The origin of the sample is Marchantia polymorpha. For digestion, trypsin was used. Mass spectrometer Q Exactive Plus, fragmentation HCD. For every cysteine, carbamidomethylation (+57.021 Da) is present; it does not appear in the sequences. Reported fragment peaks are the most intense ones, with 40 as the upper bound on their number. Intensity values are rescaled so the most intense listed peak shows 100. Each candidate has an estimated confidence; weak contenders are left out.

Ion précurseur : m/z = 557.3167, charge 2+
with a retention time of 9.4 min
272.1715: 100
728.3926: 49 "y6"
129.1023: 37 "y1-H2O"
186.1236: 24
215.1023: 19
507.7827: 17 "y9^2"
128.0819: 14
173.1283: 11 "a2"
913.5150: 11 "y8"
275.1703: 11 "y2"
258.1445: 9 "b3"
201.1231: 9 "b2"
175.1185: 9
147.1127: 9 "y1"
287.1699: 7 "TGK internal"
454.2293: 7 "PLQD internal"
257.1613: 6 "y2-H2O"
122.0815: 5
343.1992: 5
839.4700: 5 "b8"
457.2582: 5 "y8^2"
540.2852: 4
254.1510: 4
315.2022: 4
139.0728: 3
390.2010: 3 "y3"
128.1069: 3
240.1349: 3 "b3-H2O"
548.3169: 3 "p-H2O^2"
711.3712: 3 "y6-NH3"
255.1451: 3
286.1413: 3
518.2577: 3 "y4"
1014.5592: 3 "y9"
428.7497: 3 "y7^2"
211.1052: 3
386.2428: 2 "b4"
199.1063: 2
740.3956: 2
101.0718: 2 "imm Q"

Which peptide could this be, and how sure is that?
VTGKPLQDQK
Confidence: 0.99

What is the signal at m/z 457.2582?
m/z 457.2582 = y8^2; the last 8 residues (GKPLQDQK), charge 2+.

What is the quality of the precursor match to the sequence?
We calculate m/z 557.3168, so the error is -0.1 ppm.

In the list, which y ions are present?
y1, y2, y3, y4, y6, y7, y8 and y9.